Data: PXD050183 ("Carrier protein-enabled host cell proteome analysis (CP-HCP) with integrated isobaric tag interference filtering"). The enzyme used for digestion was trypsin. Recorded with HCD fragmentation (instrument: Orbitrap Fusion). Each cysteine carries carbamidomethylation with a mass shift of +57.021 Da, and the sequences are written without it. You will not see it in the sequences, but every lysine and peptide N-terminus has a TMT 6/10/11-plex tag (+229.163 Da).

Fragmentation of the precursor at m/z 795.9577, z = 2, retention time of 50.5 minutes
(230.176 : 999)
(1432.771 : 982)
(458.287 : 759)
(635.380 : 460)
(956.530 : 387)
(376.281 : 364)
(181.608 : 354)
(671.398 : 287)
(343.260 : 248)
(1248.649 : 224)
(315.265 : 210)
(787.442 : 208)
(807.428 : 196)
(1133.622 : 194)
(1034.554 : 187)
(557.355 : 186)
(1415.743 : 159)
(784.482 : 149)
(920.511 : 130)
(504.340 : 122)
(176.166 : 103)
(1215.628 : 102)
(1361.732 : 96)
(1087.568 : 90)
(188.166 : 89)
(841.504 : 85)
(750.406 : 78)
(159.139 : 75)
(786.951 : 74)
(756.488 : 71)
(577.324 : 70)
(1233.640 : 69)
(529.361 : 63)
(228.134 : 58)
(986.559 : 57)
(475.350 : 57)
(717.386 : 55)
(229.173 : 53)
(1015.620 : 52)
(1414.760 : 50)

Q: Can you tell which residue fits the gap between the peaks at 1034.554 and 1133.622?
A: Subtraction gives 99.068, which matches the residue mass of valine (V) (99.068).

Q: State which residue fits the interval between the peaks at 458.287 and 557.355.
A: Here the gap is 99.068, a match for valine (V) with its residue mass of 99.068.

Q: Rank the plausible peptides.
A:
* IDVNLGDMQK (prob. 0.99)

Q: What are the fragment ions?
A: internal NL = 228.13 | a1 = 315.27 | b1 = 343.26 | y1 = 376.28 | b2 = 458.29 | y2 = 504.34 | a3 = 529.36 | b3 = 557.36 | y3 = 635.38 | b4 = 671.40 | y4 = 750.41 | a5 = 756.49 | b5 = 784.48 | parent-H2O^2 = 786.95 | parent-NH3^2 = 787.44 | y5 = 807.43 | b6 = 841.50 | y6 = 920.51 | b7 = 956.53 | y7 = 1034.55 | b8 = 1087.57 | y8 = 1133.62 | b9 = 1215.63 | y9 = 1248.65